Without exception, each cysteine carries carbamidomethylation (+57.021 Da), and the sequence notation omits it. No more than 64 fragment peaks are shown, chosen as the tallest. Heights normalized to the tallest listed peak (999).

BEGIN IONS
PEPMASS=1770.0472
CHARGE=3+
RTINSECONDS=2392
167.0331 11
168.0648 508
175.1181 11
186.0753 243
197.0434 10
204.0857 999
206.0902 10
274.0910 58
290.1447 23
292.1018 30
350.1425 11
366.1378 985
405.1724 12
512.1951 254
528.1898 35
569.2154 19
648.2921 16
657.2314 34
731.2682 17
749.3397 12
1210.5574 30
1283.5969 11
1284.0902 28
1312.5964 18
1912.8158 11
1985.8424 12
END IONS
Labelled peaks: 204.09 oxonium HexNAc | 366.14 oxonium HexHexNAc | 168.06 oxonium HexNAc-2H2O | 512.20 oxonium HexHexNAcFuc | 186.08 oxonium HexNAc-H2O | 274.09 oxonium NeuAc-H2O | 528.19 oxonium Hex2HexNAc | 657.23 oxonium HexHexNAcNeuAc | 1210.56 Y1^2 | 292.10 oxonium NeuAc | 1284.09 Y1+Fuc^2+i | 290.14 y2 | 648.29 y6 | 405.17 y3 | 749.34 y7 | 175.12 y1 | 1283.60 Y1+Fuc^2
Likeliest peptide: SLGSGGSVSQLFSNFTGSVDDR, glycosylated (about 3090 Da of glycan, composition uncertain), taking the precursor as the M+1 isotope peak, 0.90
Neutral mass: 5307.120 Da

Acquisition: Tissue samples come in paired C and N pieces from nine donors (G2–G10), possibly cancer and adjacent normal tissue. Plasma and RB samples were processed in triplicate with additional pretreatment variants (SMSC, RPR). Cleavage enzyme: trypsin. Fragmented using HCD.